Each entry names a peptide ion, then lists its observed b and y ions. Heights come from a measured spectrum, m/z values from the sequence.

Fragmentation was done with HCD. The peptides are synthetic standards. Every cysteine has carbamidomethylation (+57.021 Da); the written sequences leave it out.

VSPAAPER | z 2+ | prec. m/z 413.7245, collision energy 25
187.108	60 <b2>
320.674	1000 <y6^2>
364.190	60 <y7^2>
401.214	60 <y3>
472.251	90 <y4>
543.289	90 <y5>
640.341	180 <y6>
727.373	10 <y7>

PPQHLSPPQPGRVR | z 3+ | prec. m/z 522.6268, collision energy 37
175.119	270 <y1>
195.113	130 <b2>
292.685	150 <y5^2>
323.171	190 <b3>
330.677	180 <b6^2>
379.203	230 <b7^2>
405.241	250 <y7^2>
453.767	830 <y8^2>
460.230	120 <b4>
497.283	920 <y9^2>
553.825	720 <y10^2>
584.363	530 <y5>
622.355	1000 <y11^2>
660.346	270 <b6>
686.384	290 <y12^2>
734.910	430 <y13^2>
809.474	200 <y7>
906.527	280 <y8>
993.559	150 <y9>
1106.643	80 <y10>

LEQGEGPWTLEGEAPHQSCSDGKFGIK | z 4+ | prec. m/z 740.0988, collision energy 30
147.113	90 <y1>
243.134	400 <b2>
260.197	50 <y2>
317.218	100 <y3>
371.193	110 <b3>
428.214	20 <b4>
464.287	100 <y4>
487.570	20 <y13^3>
511.249	30 <y14^3>
557.257	140 <b5>
573.270	20 <y16^3>
614.278	100 <b6>
616.284	20 <y17^3>
649.403	140 <y6>
682.325	210 <y12^2>
711.331	50 <b7>
730.851	630 <y13^2>
766.370	240 <y14^2>
782.039	60 <y21^3>
801.046	50 <y22^3>
830.891	120 <y15^2>
859.402	1000 <y16^2>
897.410	90 <b8>
923.923	910 <y17^2>
948.768	20 <y26^3>
980.465	670 <y18^2>
1011.493	60 <y9>
1030.989	280 <y19^2>
1098.525	140 <y10>
1226.583	100 <y11>
1363.642	20 <y12>
1460.695	90 <y13>

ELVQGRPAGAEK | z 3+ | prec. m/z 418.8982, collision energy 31
147.113	220 <y1>
243.134	80 <b2>
276.155	50 <y2>
286.656	30 <y6^2>
347.193	20 <y3>
364.706	20 <y7^2>
393.217	830 <y8^2>
404.214	60 <y4>
457.246	1000 <y9^2>
475.251	20 <y5>
506.780	590 <y10^2>
563.322	40 <y11^2>
572.304	120 <y6>
785.426	100 <y8>
913.485	30 <y9>

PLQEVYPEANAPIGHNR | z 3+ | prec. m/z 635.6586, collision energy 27
211.144	190 <b2>
242.125	20 <y4^2>
289.162	30 <y2>
339.203	190 <b3>
347.193	460 <y6^2>
382.712	110 <y7^2>
426.221	40 <y3>
439.733	40 <y8^2>
468.245	160 <b4>
475.252	90 <y9^2>
483.242	200 <y4>
567.314	260 <b5>
588.299	570 <y11^2>
596.326	90 <y5>
669.831	360 <y12^2>
693.379	1000 <y6>
719.365	100 <y13^2>
730.377	380 <b6>
764.416	100 <y7>
783.887	190 <y14^2>
847.916	260 <y15^2>
878.459	130 <y8>
904.458	70 <y16^2>
949.496	80 <y9>
956.472	120 <b8>
1027.510	110 <b9>
1078.539	20 <y10>
1141.552	50 <b10>
1175.592	120 <y11>
1212.589	80 <b11>
1338.655	10 <y12>

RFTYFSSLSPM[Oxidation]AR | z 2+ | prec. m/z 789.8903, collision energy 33
175.119	833 <y1>
246.156	333 <y2>
889.420	167 <b7>
1089.536	1000 <b9>

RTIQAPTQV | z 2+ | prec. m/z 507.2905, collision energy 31
118.086	60 <y1>
246.145	70 <y2>
250.153	70 <b4^2>
258.156	10 <b2>
285.672	60 <b5^2>
334.198	40 <b6^2>
347.193	10 <y3>
371.240	60 <b3>
384.722	50 <b7^2>
444.245	100 <y4>
499.299	360 <b4>
515.282	20 <y5>
570.336	1000 <b5>
667.389	20 <b6>
768.436	250 <b7>
896.495	150 <b8>

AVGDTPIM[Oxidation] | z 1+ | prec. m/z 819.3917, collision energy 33
166.053	260 <y1>
171.113	40 <b2>
279.137	140 <y2>
343.161	30 <b4>
376.190	1000 <y3>
444.209	60 <b5>
477.238	100 <y4>
541.262	30 <b6>
654.346	20 <b7>

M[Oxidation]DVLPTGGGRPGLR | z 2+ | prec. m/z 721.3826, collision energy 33
175.119	160 <y1>
263.070	160 <b2>
362.138	420 <b3>
385.225	30 <y8^2>
442.277	190 <y4>
475.222	30 <b4>
484.275	370 <y10^2>
540.817	130 <y11^2>
590.352	1000 <y12^2>
647.865	50 <y13^2>
769.443	30 <y8>
870.490	20 <y9>
967.543	310 <y10>
1000.488	20 <b10>
1080.627	40 <y11>
1267.646	20 <b13>

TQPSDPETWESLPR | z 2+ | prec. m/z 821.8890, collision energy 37
175.119	30 <y1>
230.114	210 <b2>
272.172	120 <y2>
385.256	30 <y3>
472.288	150 <y4>
557.780	30 <y9^2>
601.330	80 <y5>
707.336	20 <y12^2>
787.410	120 <y6>
888.457	180 <y7>
1017.500	70 <y8>
1114.553	1000 <y9>
1229.580	90 <y10>
1316.612	100 <y11>
1413.664	270 <y12>